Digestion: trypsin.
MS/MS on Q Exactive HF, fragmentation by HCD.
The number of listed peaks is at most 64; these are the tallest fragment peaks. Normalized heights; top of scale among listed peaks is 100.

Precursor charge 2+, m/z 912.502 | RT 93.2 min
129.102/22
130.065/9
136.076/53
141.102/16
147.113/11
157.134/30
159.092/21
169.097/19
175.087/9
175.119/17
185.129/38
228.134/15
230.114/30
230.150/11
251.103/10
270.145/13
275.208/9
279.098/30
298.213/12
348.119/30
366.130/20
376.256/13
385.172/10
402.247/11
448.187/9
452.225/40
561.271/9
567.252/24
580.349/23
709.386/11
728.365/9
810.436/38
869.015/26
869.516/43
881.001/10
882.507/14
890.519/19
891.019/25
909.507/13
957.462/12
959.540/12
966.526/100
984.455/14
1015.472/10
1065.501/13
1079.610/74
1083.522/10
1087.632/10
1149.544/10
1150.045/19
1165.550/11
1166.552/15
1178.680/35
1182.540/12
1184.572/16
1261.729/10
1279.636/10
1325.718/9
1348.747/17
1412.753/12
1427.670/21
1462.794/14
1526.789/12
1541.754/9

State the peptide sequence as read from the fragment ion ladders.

For the precursor at m/z 912.502 in charge state 2+, the neutral mass is 1822.989 Da.

Reading from the C-terminal end, the y series starts at water plus a proton (19.018):
y1 147.113: +128.095 = K
y2 275.208: +128.095 = K
y3 376.256: +101.048 = T
y5 580.349: +204.093 = a gap, perhaps F + G
y6 709.386: +129.037 = E
y7 810.436: +101.050 = T
y8 909.507: +99.071 = V
y9 966.526: +57.019 = G
y10 1079.610: +113.084 = L/I
y11 1178.680: +99.070 = V
y12 1325.718: +147.038 = M(+15.99)
y13 1412.753: +87.035 = S
y14 1526.789: +114.036 = N
Step from the final y ion to the whole peptide (MH+): 297.21 = unidentified residues

The b ions, taken from the N-terminus, build up from a proton (1.007):
b2 185.129: +184.122 = a gap, perhaps A + L/I
b3 298.213: +113.084 = L/I

What the steps support is (184.122 Da)LNSM[Oxidation]VLGVTE(204.093 Da)TKK; they leave the rest open. L stands for leucine or isoleucine, which have the same mass.

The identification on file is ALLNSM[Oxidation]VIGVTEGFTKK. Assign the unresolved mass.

184.122 = AL (calculated 184.121)
204.093 = GF (calculated 204.090)
The peptide's calculated mass is 1822.986 Da.

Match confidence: secure, 99%
Ion assignments: 147.113 (y(1)), 275.208 (y(2)), 376.256 (y(3)), 580.349 (y(5)), 709.386 (y(6)), 810.436 (y(7)), 909.507 (y(8)), 966.526 (y(9)), 1079.610 (y(10)), 1178.680 (y(11)), 1325.718 (y(12)), 1412.753 (y(13)), 1526.789 (y(14)), 185.129 (b(2)), 298.213 (b(3)), 129.102 (y(1)-H2O), 1348.747 (y(13)-CH4SO), 1462.794 (y(14)-CH4SO), 728.365 (b(7)-NH3), 157.134 (a(2)), 448.187 (int NSM[Oxidation]V)